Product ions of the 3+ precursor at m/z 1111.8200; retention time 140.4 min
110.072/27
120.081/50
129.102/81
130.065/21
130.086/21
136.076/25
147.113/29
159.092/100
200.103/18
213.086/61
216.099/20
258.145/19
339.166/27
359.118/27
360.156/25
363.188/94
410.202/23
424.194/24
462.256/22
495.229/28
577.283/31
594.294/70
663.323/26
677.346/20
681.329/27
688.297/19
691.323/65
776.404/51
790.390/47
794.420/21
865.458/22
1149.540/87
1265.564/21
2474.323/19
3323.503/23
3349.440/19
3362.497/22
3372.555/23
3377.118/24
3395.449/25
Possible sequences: {"ASAGHAVSIAQDDAGADDWETDPDFVNDVSEK via the M+1 peak": 0.85}
PTMs: none | Matched intensity: 79% | Species: Homo sapiens | Neutral mass: 3332.438 Da (M+1 peak)
Annotated peaks: 110.072 [immonium H] | 120.081 [immonium F] | 129.102 [y1-H2O] | 130.086 [y1-NH3] | 147.113 [y1] | 159.092 [immonium W] | 200.103 [int AQ] | 213.086 [int DP] | 216.099 [int SAG] | 258.145 [y2-H2O] | 359.118 [int QDD] | 360.156 [int PDF] | 363.188 [y3] | 424.194 [b5] | 462.256 [y4] | 495.229 [b6] | 577.283 [y5] | 594.294 [b7] | 663.323 [b8-H2O] | 681.329 [b8] | 688.297 [int PDFVND] | 691.323 [y6] | 776.404 [b9-H2O] | 790.390 [y7] | 794.420 [b9] | 865.458 [b10] | 1149.540 [y10]

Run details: Species sampled: Homo sapiens. Sample conditions: strain: primary human umbilical vein endothelial cells (HUVEC); material: cells; extract: nuclear protein fraction; treatment: untreated control; method: Q Exactive, data-dependent label-free. Proteins were digested with trypsin. The fragmentation method was HCD.